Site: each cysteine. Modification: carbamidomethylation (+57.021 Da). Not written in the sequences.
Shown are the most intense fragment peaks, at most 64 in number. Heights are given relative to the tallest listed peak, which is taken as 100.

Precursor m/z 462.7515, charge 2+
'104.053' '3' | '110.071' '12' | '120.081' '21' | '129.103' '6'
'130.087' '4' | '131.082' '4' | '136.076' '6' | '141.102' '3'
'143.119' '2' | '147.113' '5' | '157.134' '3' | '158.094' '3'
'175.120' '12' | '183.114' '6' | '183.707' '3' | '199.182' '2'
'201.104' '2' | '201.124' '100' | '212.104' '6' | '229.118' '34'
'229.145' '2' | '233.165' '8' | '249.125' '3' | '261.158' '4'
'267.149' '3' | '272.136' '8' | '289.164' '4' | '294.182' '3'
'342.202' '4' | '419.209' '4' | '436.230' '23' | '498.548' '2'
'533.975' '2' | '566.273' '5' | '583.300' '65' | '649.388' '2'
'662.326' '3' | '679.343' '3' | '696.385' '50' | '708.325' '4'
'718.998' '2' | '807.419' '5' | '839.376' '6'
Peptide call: DLLFFNR (almost certain, 99%)
Modifications: none | Share of listed intensity explained: 76% | Bond coverage: 5 of 6 | Observed mass: 923.488 Da | Stretches of unproven order: D1-L2
Peak identities: 201.124: a2 | 583.300: y4 | 696.385: y5 | 229.118: b2 | 436.230: y3 | 120.081: imm F | 175.120: y1 | 233.165: internal-LF-CO | 272.136: y2-NH3 | 566.273: y4-NH3 | 261.158: internal-LF | 289.164: y2 | 342.202: b3 | 419.209: y3-NH3 | 158.094: y1-NH3

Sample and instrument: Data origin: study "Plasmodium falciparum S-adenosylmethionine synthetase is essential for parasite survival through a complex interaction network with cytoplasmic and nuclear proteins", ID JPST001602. Conditions of this sample: organism: Plasmodium falciparum; strain: NF54; extract: streptavidin pull-down of biotinylated proteins; method: nanoLC-MS/MS Orbitrap Exploris 480 DDA positive mode. The proteins underwent trypsin digestion. These are HCD spectra.